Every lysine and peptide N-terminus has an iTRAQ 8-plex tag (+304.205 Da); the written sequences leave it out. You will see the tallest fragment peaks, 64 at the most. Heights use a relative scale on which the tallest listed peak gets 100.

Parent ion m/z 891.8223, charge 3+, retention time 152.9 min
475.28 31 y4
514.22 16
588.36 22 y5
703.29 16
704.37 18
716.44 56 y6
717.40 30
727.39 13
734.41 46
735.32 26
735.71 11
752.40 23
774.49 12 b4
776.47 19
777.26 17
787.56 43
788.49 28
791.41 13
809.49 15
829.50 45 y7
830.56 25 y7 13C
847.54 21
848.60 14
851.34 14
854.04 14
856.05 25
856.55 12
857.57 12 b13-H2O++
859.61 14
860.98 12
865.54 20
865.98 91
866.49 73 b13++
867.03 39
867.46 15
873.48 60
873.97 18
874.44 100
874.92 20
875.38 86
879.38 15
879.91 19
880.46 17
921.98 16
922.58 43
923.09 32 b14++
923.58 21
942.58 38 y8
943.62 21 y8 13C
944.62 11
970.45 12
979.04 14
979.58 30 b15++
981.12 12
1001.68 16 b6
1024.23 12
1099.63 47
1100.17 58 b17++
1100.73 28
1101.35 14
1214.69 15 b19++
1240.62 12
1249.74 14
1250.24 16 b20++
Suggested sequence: N[Deamidated]QILNLTTDN[Deamidated]ANILLQIDNAR
Confidence: 0.35
Could also be: NQILNLTTDN[Deamidated]ANILLQIDNAR via the M+1 peak (0.15); NQ[Deamidated]ILNLTTDN[Deamidated]ANILLQIDNAR (0.10); N[Deamidated]QILN[Deamidated]LTTDNANILLQIDNAR (0.05)
Precursor neutral mass: 2672.445 Da

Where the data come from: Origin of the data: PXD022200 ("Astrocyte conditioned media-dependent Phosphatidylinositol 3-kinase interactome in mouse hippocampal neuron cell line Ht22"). The material is from Mus musculus. Recorded for this sample: strain: Ht22; material: cells; extract: PI3K p85 immunoprecipitate; mixed channels: astrocyte conditioned media x3, cell-free media x3, blocking-peptide negative control. Protein cleavage by trypsin. The fragmentation method was CID, and the measurements were made on Orbitrap Fusion. The fragment scans are low resolution (about ±0.5 m/z).